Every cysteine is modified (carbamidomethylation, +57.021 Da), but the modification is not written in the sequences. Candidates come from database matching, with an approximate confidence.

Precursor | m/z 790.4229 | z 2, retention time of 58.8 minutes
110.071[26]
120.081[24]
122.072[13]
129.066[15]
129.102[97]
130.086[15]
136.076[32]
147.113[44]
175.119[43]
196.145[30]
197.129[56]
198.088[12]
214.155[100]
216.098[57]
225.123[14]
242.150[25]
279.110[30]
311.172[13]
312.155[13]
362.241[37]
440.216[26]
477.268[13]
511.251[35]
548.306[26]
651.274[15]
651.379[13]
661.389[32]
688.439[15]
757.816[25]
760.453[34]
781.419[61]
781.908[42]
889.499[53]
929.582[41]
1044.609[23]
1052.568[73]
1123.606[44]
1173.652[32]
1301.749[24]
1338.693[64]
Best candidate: QISQAYEVLADSKK (confident)
Chemical formula: C69H114N18O24 | Theoretical neutral mass: 1578.8253 Da | Precursor error: +3.7 ppm | Matched intensity: 69% | Bond coverage: 10 of 13 | Source protein: DnaJ homolog subfamily A member 1 (Dnaja1, P63037) | Protein positions: 47-60 | Precursor neutral mass: 1578.831 Da | Order not fixed by the main ion series: Q1-I2, S3-Q4, S12-K13
Peak labels: a2 (214.155); y1-18 (129.102); y9 (1052.568); y12 (1338.693); precursor-18^2+ (781.419); internal SQ (216.098); y8 (889.499); y10 (1123.606); y1 (147.113); precursor-17^2+ (781.908); y3 (362.241); b5-17 (511.251); y7 (760.453); y6 (661.389); Y immonium (136.076); y5 (548.306); b4-17 (440.216); b2 (242.150); y1-17 (130.086); b2-17 (225.123); b3-17 (312.155); b3-18 (311.172); y4 (477.268); internal SQ-18 (198.088)

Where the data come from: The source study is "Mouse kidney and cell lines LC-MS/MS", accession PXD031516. Species: Mus musculus. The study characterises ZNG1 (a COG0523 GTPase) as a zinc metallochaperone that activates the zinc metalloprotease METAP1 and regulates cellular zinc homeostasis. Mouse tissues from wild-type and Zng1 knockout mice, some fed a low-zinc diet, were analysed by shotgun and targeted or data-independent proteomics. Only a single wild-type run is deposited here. Experimental condition: genotype: wild type. The proteins were cleaved with trypsin. Acquired with HCD fragmentation.